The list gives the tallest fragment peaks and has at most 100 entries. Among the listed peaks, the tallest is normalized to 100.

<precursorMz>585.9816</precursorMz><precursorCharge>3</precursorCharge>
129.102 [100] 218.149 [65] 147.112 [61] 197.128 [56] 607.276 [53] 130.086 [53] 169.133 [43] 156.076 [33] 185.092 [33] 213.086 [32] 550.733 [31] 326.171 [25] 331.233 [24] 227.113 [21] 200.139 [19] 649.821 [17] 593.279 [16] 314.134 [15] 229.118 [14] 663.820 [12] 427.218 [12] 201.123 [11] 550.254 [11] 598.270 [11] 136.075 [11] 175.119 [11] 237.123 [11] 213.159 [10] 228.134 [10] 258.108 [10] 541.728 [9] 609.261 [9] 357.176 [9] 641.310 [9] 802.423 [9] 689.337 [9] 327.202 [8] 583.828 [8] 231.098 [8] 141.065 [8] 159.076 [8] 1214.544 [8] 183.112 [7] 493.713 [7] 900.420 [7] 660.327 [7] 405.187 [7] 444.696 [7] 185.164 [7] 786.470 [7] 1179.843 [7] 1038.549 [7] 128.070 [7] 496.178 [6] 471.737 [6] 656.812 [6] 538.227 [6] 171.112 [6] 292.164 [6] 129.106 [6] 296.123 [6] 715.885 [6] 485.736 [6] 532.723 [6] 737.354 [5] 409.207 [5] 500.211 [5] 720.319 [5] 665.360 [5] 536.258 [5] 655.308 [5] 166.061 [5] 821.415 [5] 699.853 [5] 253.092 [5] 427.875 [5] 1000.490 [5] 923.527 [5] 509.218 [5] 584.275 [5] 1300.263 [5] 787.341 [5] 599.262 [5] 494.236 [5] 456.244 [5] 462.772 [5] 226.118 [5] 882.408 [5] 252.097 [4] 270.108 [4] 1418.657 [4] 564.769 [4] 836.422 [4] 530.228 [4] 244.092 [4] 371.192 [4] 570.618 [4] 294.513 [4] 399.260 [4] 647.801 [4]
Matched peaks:
| m/z | ion |
|---|---|
| 147.112 | y_1 +K |
| 218.149 | y_2 +A |
| 331.233 | y_3 +I |
| 786.470 | y_7 |
| 923.527 | y_8 +H |
| 1038.549 | y_9 +D |
| 583.828 | y_10^2 +K |
| 665.360 | y_11^2 +Y |
| 715.885 | y_12^2 +T |
| 197.128 | b_2 +[Delta:H(2)C(2)]-LG |
| 326.171 | b_3 +E |
| 427.218 | b_4 +T |
| 485.736 | b_8^2 |
| 550.254 | b_9^2 +E |
| 607.276 | b_10^2 +N |
| 663.820 | b_11^2 +I |
| 129.102 | y_1-H2O |
| 130.086 | y_1-NH3 |
| 200.139 | y_2-H2O |
| 201.123 | y_2-NH3 |
| 409.207 | b_4-H2O |
| 598.270 | b_10-H2O^2 |
| 655.308 | b_11-NH3^2 |
| 169.133 | a_2 |
| 185.164 | int(IV-CO) |
| 213.086 | int(ET-H2O) |
| 213.159 | int(IV) |
| 228.134 | int(NI) |
| 231.098 | int(ET) |
| 244.092 | int(EN) |
| 253.092 | int(DH) |
| 292.164 | int(YK) |
| 327.202 | int(NIV) |
| 357.176 | int(ENI) |
| 456.244 | int(ENIV) |
| 494.236 | int(HENI) |
| 496.178 | int(DHEN) |
| 136.075 | immonium Y |
What it could be:
#1 [Delta:H(2)C(2)]-LGETYKDHENIVIAK: fairly high, 85%
Monoisotopic mass: 1754.9203 Da
Precursor mass error: +1.5 ppm
Matched intensity: 59%
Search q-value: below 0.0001
Species: Homo sapiens
Measured neutral mass: 1754.923 Da
Order not fixed by the main ion series: L1-G2

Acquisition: Species sampled: Homo sapiens. The study characterises S656, a molecular glue degrader that drives CRL4-dependent degradation of cyclin K, found in a phenotypic screen of primary acute myeloid leukemia specimens. Whole-proteome mass spectrometry compared OCI-AML5 cells treated for 5 hours with 8 µM S656 or DMSO vehicle in biological triplicate. Experimental condition: strain: OCI-AML5; material: cells. Proteolytic enzyme: trypsin. Mass spectrometer Q Exactive HF, fragmentation HCD.